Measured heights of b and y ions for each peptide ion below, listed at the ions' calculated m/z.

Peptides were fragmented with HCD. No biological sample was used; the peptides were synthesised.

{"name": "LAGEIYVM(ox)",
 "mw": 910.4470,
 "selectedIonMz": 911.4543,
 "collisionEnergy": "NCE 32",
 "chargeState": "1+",
 "mz": [166.053,185.128,242.150,265.122,371.193,428.185,484.277,541.269,647.340,746.408],
 "int": [0.83,0.14,0.15,0.59,1.00,0.41,0.23,0.09,0.18,0.05],
 "ion": ["y1","b2","b3","y2","b4","y3","b5","y4","b6","b7"]}

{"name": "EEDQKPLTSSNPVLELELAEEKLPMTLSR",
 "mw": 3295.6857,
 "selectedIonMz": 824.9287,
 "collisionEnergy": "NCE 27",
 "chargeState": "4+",
 "mz": [175.119,259.092,262.151,352.692,473.281,476.283,502.178,537.802,558.264,602.324,615.286,630.273,637.842,663.812,690.050,694.384,704.376,713.346,728.064,758.906,769.888,815.448,817.460,819.768,834.410,840.410,879.969,889.814,932.512,936.511,941.457,945.555,986.045,1013.541,1028.490,1034.572,1056.555,1074.598,1091.593,1115.521,1135.109,1178.625,1203.640,1229.564,1274.677,1334.217,1387.761,1516.804],
 "int": [0.02,0.06,0.02,0.05,0.01,0.02,0.03,0.02,0.02,0.04,0.08,0.03,0.06,0.07,0.58,0.10,0.33,0.03,0.03,0.15,0.02,0.24,0.10,0.04,0.02,0.03,0.40,0.02,0.02,0.93,0.04,0.04,0.20,0.05,0.03,1.00,0.02,0.03,0.11,0.05,0.02,0.03,0.03,0.15,0.04,0.03,0.02,0.01],
 "ion": ["y1","b2","y2","y6^2","y8^2","y4","b4","y9^2","b10^2","y10^2","b11^2","b5","y11^2","b12^2","y18^3","y12^2","y6","b13^2","y19^3","y13^2","b14^2","y14^2","y7","y22^3","b15^2","b7","y15^2","y24^3","y25^3","y16^2","b8","y8","y17^2","y27^3","b9","y18^2","y28^3","y9","y19^2","b10","y20^2","y21^2","y10","b11","y11","y24^2","y12","y13"]}

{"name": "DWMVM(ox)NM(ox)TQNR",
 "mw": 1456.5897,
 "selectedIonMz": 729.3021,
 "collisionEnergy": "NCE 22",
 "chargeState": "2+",
 "mz": [175.119,289.162,302.114,417.220,433.154,463.695,513.229,518.268,532.222,578.749,665.304,671.789,679.258,779.346,793.301,926.382,940.336,1025.450,1041.384,1156.491],
 "int": [0.09,0.20,0.87,0.14,0.75,0.03,0.25,0.27,0.31,0.74,0.13,0.13,0.17,0.38,0.03,1.00,0.08,0.68,0.03,0.33],
 "ion": ["y1","y2","b2","y3","b3","y7^2","y8^2","y4","b4","y9^2","y5","y10^2","b5","y6","b6","y7","b7","y8","b8","y9"]}

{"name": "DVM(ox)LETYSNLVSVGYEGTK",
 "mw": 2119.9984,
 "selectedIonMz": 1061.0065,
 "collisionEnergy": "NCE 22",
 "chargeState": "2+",
 "mz": [147.113,248.160,305.182,362.138,434.225,475.222,597.288,604.265,654.309,705.312,753.378,840.410,868.376,939.478,953.959,955.408,1069.451,1166.605,1182.535,1253.637,1281.603,1368.635,1416.701,1467.704,1517.748,1646.791,1759.875],
 "int": [0.02,0.01,0.16,0.35,0.12,0.19,0.08,0.29,0.96,0.18,0.23,1.00,0.13,0.34,0.13,0.09,0.02,0.16,0.37,0.52,0.43,0.04,0.30,0.04,0.42,0.20,0.11],
 "ion": ["y1","y2","y3","b3","y4","b4","y5","b5","y6","b6","y7","y8","b7","y9","y17^2","b8","b9","y11","b10","y12","b11","b12","y13","b13","y14","y15","y16"]}

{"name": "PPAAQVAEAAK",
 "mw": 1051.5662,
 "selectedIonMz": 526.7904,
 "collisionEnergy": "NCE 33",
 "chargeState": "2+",
 "mz": [147.113,195.113,218.150,266.150,289.187,337.187,418.230,465.246,478.264,489.267,564.314,588.335,635.351,716.394,764.394,787.431,835.431,858.468,906.468,955.521],
 "int": [0.25,0.05,0.17,0.07,0.16,0.07,0.06,0.09,1.00,0.11,0.10,0.09,0.08,0.07,0.17,0.18,0.12,0.20,0.06,0.28],
 "ion": ["y1","b2","y2","b3","y3","b4","y4","b5","y10^2","y5","b6","y6","b7","y7","b8","y8","b9","y9","b10","y10"]}

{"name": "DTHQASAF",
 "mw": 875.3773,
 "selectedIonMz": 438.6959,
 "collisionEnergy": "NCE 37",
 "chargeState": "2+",
 "mz": [166.086,217.082,237.123,277.122,354.141,482.199,553.237,640.269,711.306],
 "int": [1.00,0.01,0.11,0.02,0.24,0.24,0.14,0.05,0.02],
 "ion": ["y1","b2","y2","b5^2","b3","b4","b5","b6","b7"]}

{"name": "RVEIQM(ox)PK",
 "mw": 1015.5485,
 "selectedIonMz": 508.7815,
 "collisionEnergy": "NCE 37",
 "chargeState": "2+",
 "mz": [147.113,244.166,249.655,313.685,385.219,387.202,391.201,498.303,519.260,626.362,632.344,761.386,773.397,860.455],
 "int": [0.20,1.00,0.01,0.13,0.32,0.04,0.07,0.44,0.01,0.85,0.02,0.02,0.21,0.02],
 "ion": ["y1","y2","b4^2","b5^2","b3","b6^2","y3","b4","y4","b5","y5","y6","b6","y7"]}

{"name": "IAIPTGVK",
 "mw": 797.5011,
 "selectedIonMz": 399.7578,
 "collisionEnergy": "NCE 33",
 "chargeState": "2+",
 "mz": [147.113,185.128,246.181,251.155,303.203,404.250,501.303,614.387,685.424],
 "int": [0.30,0.36,0.06,0.05,0.17,0.14,1.00,0.24,0.25],
 "ion": ["y1","b2","y2","y5^2","y3","y4","y5","y6","y7"]}